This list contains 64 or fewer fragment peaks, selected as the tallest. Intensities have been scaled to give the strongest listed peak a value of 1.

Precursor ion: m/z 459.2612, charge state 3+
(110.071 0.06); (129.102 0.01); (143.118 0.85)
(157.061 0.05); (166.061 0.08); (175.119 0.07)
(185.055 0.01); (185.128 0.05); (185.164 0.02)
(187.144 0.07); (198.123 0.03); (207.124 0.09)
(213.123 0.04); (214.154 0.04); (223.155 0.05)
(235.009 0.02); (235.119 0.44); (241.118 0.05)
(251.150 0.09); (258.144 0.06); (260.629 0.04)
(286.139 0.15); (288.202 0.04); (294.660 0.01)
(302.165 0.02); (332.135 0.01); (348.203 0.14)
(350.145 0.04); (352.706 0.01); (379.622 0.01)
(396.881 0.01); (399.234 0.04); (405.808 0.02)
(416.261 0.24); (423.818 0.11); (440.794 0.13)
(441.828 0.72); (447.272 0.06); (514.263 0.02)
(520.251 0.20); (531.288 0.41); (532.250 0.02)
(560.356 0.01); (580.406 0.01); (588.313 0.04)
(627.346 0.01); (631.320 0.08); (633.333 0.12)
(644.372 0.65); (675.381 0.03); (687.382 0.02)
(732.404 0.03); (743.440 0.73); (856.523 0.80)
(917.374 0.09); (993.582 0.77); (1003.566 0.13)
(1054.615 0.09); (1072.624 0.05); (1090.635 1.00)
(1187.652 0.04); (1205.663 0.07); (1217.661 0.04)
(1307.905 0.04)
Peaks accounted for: 110.071 immonium H, 143.118 a1+, 175.119 y1+, 207.124 int(PH-CO), 223.155 int(HL-CO), 235.119 int(PH), 251.150 int(HL), 258.144 a2+, 260.629 b4++, 286.139 b2+, 288.202 y2+, 348.203 int(PHL), 350.145 int(DPH), 399.234 y3-NH3+, 416.261 y3+, 447.272 int(PHLV), 514.263 y4-NH3+, 520.251 b4+, 531.288 y4+, 560.356 int(PHLVL), 627.346 y5-NH3+, 633.333 b5+, 644.372 y5+, 675.381 int(PHLVLD), 732.404 b6+, 743.440 y6+, 856.523 y7+, 993.582 y8+, 1072.624 y9-H2O+, 1090.635 y9+, 1187.652 y10-H2O+, 1205.663 y10+
Best match: [Carbamidomethyl]-LDPHLVLDQLR
How sure: 0.85
PTMs: carbamidomethylation on the N-terminus
Calculated monoisotopic mass: 1374.7619 Da
Matched intensity: 78%
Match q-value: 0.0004
Precursor neutral mass: 1374.762 Da

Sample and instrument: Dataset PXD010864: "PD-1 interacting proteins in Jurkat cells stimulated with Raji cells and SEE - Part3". Taxon: Homo sapiens. Sample details: strain: Jurkat T cells with Raji B cells; material: cell lysate; extract: Strep-Tactin affinity purification of PD-1 complexes. The peptides come from proteins digested with trypsin. Source instrument: Orbitrap Fusion Lumos. The peak lists were processed by MaxQuant, which moves fragments of known charge to their 1+ m/z.